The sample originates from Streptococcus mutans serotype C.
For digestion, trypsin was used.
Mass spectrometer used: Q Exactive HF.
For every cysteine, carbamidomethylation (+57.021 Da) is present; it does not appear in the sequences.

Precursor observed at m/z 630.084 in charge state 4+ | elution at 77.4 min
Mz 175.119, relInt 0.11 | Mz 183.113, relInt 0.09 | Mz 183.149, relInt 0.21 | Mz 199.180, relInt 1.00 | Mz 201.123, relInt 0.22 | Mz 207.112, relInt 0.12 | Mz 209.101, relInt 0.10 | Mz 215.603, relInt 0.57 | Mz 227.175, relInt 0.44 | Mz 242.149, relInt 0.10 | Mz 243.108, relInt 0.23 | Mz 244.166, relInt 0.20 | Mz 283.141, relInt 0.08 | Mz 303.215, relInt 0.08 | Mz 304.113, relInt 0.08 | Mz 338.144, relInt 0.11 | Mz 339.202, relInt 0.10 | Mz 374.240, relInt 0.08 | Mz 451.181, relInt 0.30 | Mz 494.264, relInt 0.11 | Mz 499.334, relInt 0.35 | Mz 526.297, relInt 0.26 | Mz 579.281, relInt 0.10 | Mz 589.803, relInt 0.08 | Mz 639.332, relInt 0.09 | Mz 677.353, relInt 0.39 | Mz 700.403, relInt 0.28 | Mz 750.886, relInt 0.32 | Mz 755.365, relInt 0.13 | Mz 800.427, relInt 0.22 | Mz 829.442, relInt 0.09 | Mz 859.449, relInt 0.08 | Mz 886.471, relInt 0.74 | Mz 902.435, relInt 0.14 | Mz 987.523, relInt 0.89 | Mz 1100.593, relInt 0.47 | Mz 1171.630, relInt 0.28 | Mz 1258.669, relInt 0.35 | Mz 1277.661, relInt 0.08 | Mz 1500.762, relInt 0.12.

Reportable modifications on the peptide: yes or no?
Modifications to report: none.

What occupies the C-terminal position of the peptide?
Lysine, K.

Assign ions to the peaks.
a2 199.180; b2 227.175; internal LQ 242.149; internal NQ 243.108; y2 303.215; internal STD 304.113; b3 374.240; internal FSTD 451.181; y9++ 494.264; y4 499.334; b6 677.353; y6 700.403; y14++ 750.886; y15++ 800.427; y7 829.442; y8 886.471; y9 987.523; y10 1100.593; y11 1171.630; y12 1258.669; y14 1500.762

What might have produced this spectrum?
IIFSTDLQVNQSALTGESNPVRK, strong

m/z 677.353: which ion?
Assignment for m/z 677.353: b6, i.e. the first 6 residues (IIFSTD), charge 1+.

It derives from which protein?
Cation-transporting P-type ATPase (IGS65_000915, A0AAX1K2Q8), residues 160 to 182.

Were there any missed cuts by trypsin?
The enzyme failed to cut after R22, giving a count of 1.

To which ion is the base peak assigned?
The ion observed at m/z 199.180 is a2. It represents the first 2 residues (II), charge 1+, minus CO.